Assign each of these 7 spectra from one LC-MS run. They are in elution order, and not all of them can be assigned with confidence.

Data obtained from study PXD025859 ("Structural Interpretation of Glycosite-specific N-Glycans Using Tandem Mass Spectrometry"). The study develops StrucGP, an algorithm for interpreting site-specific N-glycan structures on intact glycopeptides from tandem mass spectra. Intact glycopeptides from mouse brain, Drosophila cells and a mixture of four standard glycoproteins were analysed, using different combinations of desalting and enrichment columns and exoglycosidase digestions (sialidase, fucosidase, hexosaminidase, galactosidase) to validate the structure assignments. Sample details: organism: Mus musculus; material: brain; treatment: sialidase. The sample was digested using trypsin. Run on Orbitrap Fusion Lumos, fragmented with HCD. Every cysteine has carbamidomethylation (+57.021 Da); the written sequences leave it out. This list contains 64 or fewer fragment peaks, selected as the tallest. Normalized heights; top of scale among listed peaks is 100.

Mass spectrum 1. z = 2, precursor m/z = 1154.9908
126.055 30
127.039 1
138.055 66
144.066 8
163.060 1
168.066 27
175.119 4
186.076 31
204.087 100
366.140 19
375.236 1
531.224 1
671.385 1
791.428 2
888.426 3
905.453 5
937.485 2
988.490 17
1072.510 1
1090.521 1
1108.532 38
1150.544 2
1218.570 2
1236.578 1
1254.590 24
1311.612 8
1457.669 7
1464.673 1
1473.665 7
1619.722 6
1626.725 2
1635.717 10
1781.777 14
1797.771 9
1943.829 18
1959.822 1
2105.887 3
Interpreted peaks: 138.055 (HexNAc fragment), 144.066 (HexNAc fragment), 168.066 (HexNAc-2H2O), 175.119 (y1), 186.076 (HexNAc-H2O), 204.087 (HexNAc), 366.140 (HexHexNAc), 375.236 (y3), 531.224 (b5), 905.453 (Y0), 1108.532 (Y1), 1254.590 (Y1+Fuc), 1311.612 (Y2), 1457.669 (Y2+Fuc), 1473.665 (Y3), 1635.717 (Y4), 1797.771 (Y5)
Candidate: AMDN[Glycan:HexNAc3Hex4Fuc1]VTVR (0.90)
Formula: C90H153N15O52S | Calculated monoisotopic mass: 2307.9510 Da | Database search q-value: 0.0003

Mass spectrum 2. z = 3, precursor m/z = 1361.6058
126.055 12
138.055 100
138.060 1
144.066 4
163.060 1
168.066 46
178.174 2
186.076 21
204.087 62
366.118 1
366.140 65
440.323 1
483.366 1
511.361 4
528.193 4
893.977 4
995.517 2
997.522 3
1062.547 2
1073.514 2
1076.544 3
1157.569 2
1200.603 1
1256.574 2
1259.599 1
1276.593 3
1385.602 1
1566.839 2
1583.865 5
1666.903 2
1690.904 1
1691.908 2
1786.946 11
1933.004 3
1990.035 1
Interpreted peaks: no assignments
Candidate: unidentified

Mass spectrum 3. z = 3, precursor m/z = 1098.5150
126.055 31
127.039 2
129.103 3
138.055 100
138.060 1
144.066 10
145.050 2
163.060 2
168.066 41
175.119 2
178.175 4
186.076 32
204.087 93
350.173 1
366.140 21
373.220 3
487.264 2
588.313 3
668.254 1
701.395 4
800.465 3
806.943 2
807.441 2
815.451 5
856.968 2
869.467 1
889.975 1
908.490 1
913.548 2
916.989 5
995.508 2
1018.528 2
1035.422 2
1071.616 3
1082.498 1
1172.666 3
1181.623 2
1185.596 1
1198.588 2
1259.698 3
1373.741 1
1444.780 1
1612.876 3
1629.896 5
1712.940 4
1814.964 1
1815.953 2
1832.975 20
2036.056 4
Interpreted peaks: 138.055 (HexNAc fragment), 144.066 (HexNAc fragment), 168.066 (HexNAc-2H2O), 175.119 (y1), 186.076 (HexNAc-H2O), 204.087 (HexNAc), 350.173 (b8-H2O²⁺), 366.140 (HexHexNAc), 373.220 (y3), 487.264 (y4), 588.313 (y5), 701.395 (y6), 800.465 (y7), 815.451 (Y0²⁺), 913.548 (y8), 916.989 (Y1²⁺), 1018.528 (Y2²⁺), 1071.616 (y10), 1172.666 (y11), 1259.698 (y12), 1373.741 (y13), 1444.780 (y14), 1629.896 (Y0), 1832.975 (Y1), 2036.056 (Y2)
Candidate: GKANSTGTLVITNPTR plus an N-glycan near 1664 Da; its composition is open (0.90)

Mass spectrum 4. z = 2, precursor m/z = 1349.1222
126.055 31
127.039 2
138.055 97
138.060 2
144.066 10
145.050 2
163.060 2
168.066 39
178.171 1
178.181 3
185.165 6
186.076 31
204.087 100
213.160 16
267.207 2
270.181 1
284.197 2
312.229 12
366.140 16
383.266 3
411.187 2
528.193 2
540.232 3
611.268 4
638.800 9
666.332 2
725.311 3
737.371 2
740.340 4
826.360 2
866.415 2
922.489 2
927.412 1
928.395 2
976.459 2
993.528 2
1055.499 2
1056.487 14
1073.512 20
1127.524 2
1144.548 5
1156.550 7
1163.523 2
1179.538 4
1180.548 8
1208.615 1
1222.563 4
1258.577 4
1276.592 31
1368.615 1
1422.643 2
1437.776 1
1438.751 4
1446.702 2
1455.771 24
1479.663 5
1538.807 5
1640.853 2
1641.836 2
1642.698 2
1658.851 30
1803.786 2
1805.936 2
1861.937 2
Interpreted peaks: 138.055 (HexNAc fragment), 144.066 (HexNAc fragment), 168.066 (HexNAc-2H2O), 185.165 (a2), 186.076 (HexNAc-H2O), 204.087 (HexNAc), 213.160 (b2), 284.197 (int(LVA)), 312.229 (b3), 366.140 (HexHexNAc), 383.266 (b4), 411.187 (int(PPSE)), 528.193 (Hex2HexNAc), 540.232 (int(PPSEE)), 611.268 (int(PPSEEA)), 922.489 (b9), 976.459 (y9), 993.528 (b10), 1055.499 (y10-H2O), 1056.487 (y10-NH3), 1073.512 (y10), 1127.524 (y11-NH3), 1144.548 (y11), 1208.615 (b12), 1455.771 (Y0), 1658.851 (Y1), 1861.937 (Y2)
Candidate: VLVAPPSEEAN[Glycan:HexNAc3Hex3Fuc1]TTK (0.90)
Formula: C111H185N19O57 | Calculated monoisotopic mass: 2696.2162 Da | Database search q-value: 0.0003

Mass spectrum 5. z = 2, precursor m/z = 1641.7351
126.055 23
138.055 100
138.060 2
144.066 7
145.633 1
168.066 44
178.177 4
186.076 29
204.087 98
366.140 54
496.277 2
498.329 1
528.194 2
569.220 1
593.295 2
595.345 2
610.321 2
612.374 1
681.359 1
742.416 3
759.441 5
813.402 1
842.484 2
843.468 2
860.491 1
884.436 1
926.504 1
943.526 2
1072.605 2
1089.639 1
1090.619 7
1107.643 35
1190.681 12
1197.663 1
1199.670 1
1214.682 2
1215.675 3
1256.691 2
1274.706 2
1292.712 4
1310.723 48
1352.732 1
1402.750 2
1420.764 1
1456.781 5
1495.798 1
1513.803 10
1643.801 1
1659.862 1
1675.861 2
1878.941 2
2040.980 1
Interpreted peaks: 138.055 (HexNAc fragment), 144.066 (HexNAc fragment), 168.066 (HexNAc-2H2O), 186.076 (HexNAc-H2O), 204.087 (HexNAc), 366.140 (HexHexNAc), 496.277 (y4), 498.329 (b5), 528.194 (Hex2HexNAc), 593.295 (y5-NH3), 595.345 (b6-NH3), 610.321 (y5), 612.374 (b6), 681.359 (y6), 742.416 (b7-NH3), 759.441 (b7), 842.484 (b8-H2O), 843.468 (b8-NH3), 860.491 (b8), 943.526 (b9-H2O), 1107.643 (Y0), 1310.723 (Y1), 1456.781 (Y1+Fuc), 1513.803 (Y2), 1659.862 (Y2+Fuc), 1675.861 (Y3)
Candidate: VLTLANFTTK, glycosylated (about 2175 Da of glycan, composition uncertain) (0.90)

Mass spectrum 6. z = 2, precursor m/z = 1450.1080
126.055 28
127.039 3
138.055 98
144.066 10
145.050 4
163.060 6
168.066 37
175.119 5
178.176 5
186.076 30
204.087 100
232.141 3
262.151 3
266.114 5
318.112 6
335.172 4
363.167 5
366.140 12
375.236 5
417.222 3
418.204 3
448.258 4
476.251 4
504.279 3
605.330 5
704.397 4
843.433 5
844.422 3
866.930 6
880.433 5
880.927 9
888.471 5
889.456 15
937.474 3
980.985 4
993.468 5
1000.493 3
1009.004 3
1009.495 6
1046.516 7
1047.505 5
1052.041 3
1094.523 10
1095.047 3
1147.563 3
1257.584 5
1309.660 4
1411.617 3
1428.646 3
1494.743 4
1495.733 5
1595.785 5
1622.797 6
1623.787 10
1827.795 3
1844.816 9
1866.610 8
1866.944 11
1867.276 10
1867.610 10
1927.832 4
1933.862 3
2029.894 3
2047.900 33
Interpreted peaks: 138.055 (HexNAc fragment), 144.066 (HexNAc fragment), 168.066 (HexNAc-2H2O), 175.119 (y1), 186.076 (HexNAc-H2O), 204.087 (HexNAc), 262.151 (y2), 318.112 (b3), 366.140 (HexHexNAc), 375.236 (y3), 504.279 (y4), 605.330 (y5), 704.397 (y6), 993.468 (y8), 1094.523 (y9), 1257.584 (y10), 1411.617 (y12-NH3), 1428.646 (y12), 1844.816 (Y0), 2047.900 (Y1)
Candidate: DAMVGNYTCEVTELSR plus an N-glycan near 1054 Da; its composition is open (0.90)

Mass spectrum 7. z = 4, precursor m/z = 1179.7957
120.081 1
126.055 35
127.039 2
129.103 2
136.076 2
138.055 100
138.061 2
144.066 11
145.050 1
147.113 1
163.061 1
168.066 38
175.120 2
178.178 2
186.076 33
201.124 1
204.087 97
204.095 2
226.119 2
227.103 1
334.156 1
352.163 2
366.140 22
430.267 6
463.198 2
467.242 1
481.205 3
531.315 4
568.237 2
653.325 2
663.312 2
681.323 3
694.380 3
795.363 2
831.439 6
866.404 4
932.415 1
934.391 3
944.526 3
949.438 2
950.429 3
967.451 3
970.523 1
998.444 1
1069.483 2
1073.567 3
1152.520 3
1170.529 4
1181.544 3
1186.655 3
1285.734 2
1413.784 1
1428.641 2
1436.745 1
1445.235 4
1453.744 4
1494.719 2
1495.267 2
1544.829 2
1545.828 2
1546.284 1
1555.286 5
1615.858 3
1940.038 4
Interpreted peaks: 129.103 (y1-H2O), 136.076 (imm Y), 138.055 (HexNAc fragment), 144.066 (HexNAc fragment), 147.113 (y1), 168.066 (HexNAc-2H2O), 186.076 (HexNAc-H2O), 201.124 (int(SL)), 204.087 (HexNAc), 226.119 (int(PQ)), 334.156 (b3-H2O), 352.163 (b3), 366.140 (HexHexNAc), 430.267 (y4), 463.198 (b4-H2O), 481.205 (b4), 531.315 (y5), 568.237 (b5), 653.325 (a6), 663.312 (b6-H2O), 681.323 (b6), 694.380 (y6), 795.363 (b7), 831.439 (y7), 866.404 (b8), 944.526 (y8), 949.438 (b9-H2O), 950.429 (b9-NH3), 967.451 (b9), 970.523 (y17²⁺), 1073.567 (y9), 1186.655 (y10), 1413.784 (y12), 1453.744 (Y0²⁺), 1544.829 (y13), 1545.828 (y13 isotope), 1555.286 (Y1²⁺), 1615.858 (y14), 1940.038 (y17)
Candidate: VDHESLNATPQVAMQVLEIHYTPSVK carrying about 1810 Da of N-glycan of unsettled composition (0.90)